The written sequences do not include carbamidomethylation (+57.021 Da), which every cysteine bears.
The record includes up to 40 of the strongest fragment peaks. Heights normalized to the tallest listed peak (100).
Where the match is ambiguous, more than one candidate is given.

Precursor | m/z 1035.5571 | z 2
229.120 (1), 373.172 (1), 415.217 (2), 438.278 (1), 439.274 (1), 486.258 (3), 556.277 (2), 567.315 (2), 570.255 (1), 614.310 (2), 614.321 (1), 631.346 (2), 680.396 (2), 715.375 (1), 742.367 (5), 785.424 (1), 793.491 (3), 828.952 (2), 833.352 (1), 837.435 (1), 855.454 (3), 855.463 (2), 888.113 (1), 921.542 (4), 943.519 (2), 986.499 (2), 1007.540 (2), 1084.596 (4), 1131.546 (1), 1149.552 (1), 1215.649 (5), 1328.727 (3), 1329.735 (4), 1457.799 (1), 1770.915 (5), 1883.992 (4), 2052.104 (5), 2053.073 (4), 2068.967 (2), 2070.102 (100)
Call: SVIDAQQLMYQLLEYKK - 99%
Chemical formula: C94H152N22O28S
Explained intensity: 82%
Backbone bonds with an ion: 13 of 16
From protein: Triosephosphate isomerase (tpiA, A0A3M7L7U7)
Precursor neutral mass: 2069.100 Da
Order taken from the database: S1-V2, Y15-K17
What each peak is: 2070.102 -> precursor; 1215.649 -> y(9); 742.367 -> b(7); 1770.915 -> y(14); 1883.992 -> y(15); 1329.735 -> y(10) iso1; 1084.596 -> y(8); 921.542 -> y(7); 1328.727 -> y(10); 855.454 -> b(8); 793.491 -> y(6); 486.258 -> b(5); 986.499 -> b(9); 415.217 -> b(4); 567.315 -> y(4); 680.396 -> y(5); 614.310 -> b(6); 1131.546 -> b(10)-18; 1149.552 -> b(10); 438.278 -> y(3); 837.435 -> b(8)-18

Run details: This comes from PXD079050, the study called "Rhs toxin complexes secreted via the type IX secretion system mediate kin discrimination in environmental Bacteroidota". Sample organism: Chryseobacterium nematophagum. Sample details: material: culture supernatant (secreted proteins); time: overnight culture; extract: TCA precipitation. The proteins had been digested by trypsin. Mass spectrometer used: timsTOF HT.